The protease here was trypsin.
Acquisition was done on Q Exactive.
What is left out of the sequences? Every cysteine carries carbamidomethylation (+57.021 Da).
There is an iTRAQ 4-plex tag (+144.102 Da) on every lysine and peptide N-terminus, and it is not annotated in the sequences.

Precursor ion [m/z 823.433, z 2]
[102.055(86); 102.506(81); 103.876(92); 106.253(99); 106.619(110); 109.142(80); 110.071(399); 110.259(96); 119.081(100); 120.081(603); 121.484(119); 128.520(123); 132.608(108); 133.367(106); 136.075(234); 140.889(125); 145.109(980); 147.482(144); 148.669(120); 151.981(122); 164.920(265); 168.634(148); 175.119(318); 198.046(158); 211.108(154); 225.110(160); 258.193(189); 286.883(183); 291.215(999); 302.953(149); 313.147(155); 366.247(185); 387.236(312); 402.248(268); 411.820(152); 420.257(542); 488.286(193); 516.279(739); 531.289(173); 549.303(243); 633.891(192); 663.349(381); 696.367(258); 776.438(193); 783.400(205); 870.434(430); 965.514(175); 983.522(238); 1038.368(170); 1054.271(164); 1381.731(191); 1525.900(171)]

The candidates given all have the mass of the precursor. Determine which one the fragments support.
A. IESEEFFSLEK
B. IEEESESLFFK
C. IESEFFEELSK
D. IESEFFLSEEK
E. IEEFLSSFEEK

E, namely IEEFLSSFEEK. Number of matched b and y ions: 4 for A, 4 for B, 3 for C, 5 for D and 12 for E.

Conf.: confident, 99%
Peak identities: 102.055 (imm(E)); 120.081 (imm(F)); 145.109 (intact tag); 258.193 (b1); 291.215 (y1); 387.236 (b2); 402.248 (y2-H2O); 420.257 (y2); 488.286 (a3); 516.279 (b3); 531.289 (y3-H2O); 549.303 (y3); 663.349 (b4); 696.367 (y4); 776.438 (b5); 783.400 (y5); 870.434 (y6); 965.514 (y7-H2O); 983.522 (y7)